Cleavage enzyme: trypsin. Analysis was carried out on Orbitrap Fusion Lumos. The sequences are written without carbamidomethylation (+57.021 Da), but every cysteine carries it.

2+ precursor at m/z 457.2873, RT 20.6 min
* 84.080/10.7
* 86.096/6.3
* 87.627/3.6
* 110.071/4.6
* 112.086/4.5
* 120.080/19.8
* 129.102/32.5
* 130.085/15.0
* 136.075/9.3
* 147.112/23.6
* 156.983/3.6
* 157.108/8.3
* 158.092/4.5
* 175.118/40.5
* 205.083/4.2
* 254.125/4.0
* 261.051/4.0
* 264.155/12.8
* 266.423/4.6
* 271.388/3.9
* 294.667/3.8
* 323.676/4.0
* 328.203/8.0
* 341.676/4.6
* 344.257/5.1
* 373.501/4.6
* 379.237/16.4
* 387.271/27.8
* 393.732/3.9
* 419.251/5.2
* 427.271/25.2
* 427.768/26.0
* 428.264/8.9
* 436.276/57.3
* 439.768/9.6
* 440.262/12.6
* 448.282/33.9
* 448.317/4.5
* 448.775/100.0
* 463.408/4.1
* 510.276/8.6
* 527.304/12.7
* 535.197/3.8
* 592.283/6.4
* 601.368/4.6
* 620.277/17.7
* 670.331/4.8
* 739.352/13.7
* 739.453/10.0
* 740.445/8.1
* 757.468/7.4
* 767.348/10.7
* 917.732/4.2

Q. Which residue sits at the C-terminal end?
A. The residue is arginine (R).

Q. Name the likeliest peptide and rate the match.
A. RRVDLVR
Assignment confidence: very likely

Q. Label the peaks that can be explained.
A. y1 +R = 175.118 | y3 +LV = 387.271 | y5 +VD = 601.368 | y6 +R = 757.468 | y6(2+) = 379.237 | b4 = 527.304 | b4(2+) = 264.155 | b6 +LV = 739.453 | y1-H2O = 157.108 | y1-NH3 = 158.092 | y6-NH3 = 740.445 | b4-NH3 = 510.276 | precursor-H2O(2+) = 448.282 | precursor-NH3(2+) = 448.775 | imm(L/I) = 86.096 | imm(R-NH3) = 112.086

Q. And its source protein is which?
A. RagB/SusD family nutrient uptake outer membrane protein (CTM46_03475, A0A2D3LMG8), residues 492 to 498 (other genes whose proteins hold it: 10).

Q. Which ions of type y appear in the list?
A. y1, y3, y5 and y6.

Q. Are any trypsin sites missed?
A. n = 2; after R1 and R2.